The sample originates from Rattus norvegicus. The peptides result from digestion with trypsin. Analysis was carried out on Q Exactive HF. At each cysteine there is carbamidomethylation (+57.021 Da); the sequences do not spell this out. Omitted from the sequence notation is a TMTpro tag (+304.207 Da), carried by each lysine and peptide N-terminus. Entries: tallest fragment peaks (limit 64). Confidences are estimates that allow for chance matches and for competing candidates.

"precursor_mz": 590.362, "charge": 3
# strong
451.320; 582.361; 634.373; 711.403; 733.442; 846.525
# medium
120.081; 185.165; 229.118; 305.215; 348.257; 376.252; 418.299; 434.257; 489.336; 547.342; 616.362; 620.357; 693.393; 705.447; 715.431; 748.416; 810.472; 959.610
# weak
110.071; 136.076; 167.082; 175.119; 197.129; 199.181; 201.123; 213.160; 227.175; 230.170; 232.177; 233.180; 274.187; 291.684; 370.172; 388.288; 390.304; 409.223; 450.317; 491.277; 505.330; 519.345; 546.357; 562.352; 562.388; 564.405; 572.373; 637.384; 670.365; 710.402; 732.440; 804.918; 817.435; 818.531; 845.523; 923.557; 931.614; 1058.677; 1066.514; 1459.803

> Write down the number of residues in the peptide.
It contains 10 residues.

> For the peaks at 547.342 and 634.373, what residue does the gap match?
The gap comes to 87.031. The residue that fits is serine (S), residue mass 87.032.

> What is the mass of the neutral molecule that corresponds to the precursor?
1768.064 Da; that is (m/z − 1.00728) times 3.

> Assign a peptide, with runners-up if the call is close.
{"ELSVLLVEMK": "99%"}

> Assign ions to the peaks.
451.320 y1, 582.361 y2, 291.684 y2++, 711.403 y3, 810.472 y4, 923.557 y5, 434.257 b1, 547.342 b2, 634.373 b3, 733.442 b4, 846.525 b5, 959.610 b6, 1058.677 b7, 693.393 y3-H2O, 616.362 b3-H2O, 715.431 b4-H2O, 519.345 a2, 705.447 a4, 818.531 a5, 931.614 a6, 185.165 internal VL-CO, 199.181 internal LL-CO, 201.123 internal LS, 213.160 internal VL, 227.175 internal LL, 229.118 internal VE, 305.215 tag ion